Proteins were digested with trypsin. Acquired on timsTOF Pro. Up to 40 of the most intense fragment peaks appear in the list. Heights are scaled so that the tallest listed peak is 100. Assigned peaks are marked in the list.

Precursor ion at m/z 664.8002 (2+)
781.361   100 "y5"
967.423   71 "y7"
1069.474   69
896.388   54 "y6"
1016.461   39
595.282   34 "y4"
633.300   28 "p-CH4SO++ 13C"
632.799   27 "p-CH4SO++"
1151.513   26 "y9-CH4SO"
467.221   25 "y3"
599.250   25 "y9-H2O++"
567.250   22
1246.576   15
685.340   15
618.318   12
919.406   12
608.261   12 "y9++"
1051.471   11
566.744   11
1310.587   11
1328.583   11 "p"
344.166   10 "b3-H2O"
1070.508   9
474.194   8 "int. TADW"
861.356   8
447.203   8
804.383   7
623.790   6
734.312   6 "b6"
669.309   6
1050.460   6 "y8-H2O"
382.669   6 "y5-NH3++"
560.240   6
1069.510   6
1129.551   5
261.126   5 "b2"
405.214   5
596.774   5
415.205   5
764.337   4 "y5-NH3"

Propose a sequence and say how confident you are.
LM[Oxidation]TADWQYER 0.99

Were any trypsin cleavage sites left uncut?
No.

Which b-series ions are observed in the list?
b2 and b6.